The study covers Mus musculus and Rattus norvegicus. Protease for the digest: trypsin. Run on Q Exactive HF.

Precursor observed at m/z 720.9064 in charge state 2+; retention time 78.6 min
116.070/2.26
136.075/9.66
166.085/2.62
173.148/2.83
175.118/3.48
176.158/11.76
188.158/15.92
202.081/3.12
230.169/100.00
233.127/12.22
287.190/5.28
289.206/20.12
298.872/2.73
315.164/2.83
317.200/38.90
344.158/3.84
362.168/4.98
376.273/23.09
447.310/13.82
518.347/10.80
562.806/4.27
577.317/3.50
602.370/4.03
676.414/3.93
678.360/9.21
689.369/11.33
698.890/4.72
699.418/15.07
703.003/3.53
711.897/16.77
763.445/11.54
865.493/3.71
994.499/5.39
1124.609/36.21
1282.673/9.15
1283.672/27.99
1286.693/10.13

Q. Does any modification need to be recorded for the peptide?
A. Yes. Modification entry: a TMT 6/10/11-plex tag on the N-terminus and a TMT 6/10/11-plex tag on K10.

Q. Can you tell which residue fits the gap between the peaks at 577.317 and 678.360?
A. The difference is 101.043, which corresponds to threonine (T), residue mass 101.048.

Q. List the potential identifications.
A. [TMT6plex]-SPYTSGTAAK[TMT6plex]
Certainty: secure

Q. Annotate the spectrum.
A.
* 376.273 = y1
* 447.310 = y2
* 518.347 = y3
* 676.414 = y5
* 763.445 = y6
* 1124.609 = y9
* 562.806 = y9^2
* 317.200 = b1
* 577.317 = b3
* 678.360 = b4
* 994.499 = b8
* 602.370 = y4-NH3
* 289.206 = a1
* 711.897 = p-H2O^2
* 344.158 = int PYT-H2O
* 362.168 = int PYT
* 136.075 = immonium Y
* 230.169 = cleaved tag

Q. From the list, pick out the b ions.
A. b1, b3, b4 and b8.

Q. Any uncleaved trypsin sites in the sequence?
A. None.

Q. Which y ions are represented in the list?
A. y1, y2, y3, y5, y6 and y9.